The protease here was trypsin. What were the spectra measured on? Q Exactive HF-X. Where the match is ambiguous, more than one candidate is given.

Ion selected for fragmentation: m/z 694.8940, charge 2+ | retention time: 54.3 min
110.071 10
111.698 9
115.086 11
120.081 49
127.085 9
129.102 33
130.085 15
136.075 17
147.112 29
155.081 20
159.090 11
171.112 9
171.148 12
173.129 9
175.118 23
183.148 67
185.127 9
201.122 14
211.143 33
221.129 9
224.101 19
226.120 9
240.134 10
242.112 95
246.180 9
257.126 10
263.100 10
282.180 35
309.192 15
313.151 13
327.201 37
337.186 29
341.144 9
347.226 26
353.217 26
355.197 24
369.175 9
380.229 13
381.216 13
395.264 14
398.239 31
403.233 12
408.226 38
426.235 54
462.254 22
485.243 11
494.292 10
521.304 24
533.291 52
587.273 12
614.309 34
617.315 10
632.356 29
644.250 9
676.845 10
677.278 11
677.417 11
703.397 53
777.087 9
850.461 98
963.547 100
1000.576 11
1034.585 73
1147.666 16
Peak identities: 147.112 (y1 +K) | 246.180 (y2 +V) | 347.226 (y3 +T) | 462.254 (y4 +D) | 533.291 (y5 +A) | 632.356 (y6 +V) | 703.397 (y7 +A) | 850.461 (y8 +F) | 963.547 (y9 +L) | 1034.585 (y10 +A) | 1147.666 (y11 +L) | 242.112 (b3 +SGP) | 355.197 (b4 +L) | 426.235 (b5 +A) | 129.102 (y1-H2O) | 130.085 (y1-NH3) | 224.101 (b3-H2O) | 337.186 (b4-H2O) | 408.226 (b5-H2O) | 521.304 (b6-H2O) | 327.201 (a4) | 398.239 (a5) | 127.085 (int(GP-CO)) | 155.081 (int(GP)) | 171.112 (int(AV)) | 173.129 (int(TV-CO)) | 183.148 (int(PL-CO)) | 185.127 (int(LA)) | 201.122 (int(TV)) | 211.143 (int(PL)) | 282.180 (int(PLA)) | 395.264 (int(PLAL)) | 403.233 (int(ALFA)) | 120.081 (immonium F)
Candidate sequences:
  SGPLALFAVADTVK, very strong, 99%
Chemical formula: C64H105N15O19; Calculated monoisotopic mass: 1387.7711 Da; Bond coverage: 11 of 13; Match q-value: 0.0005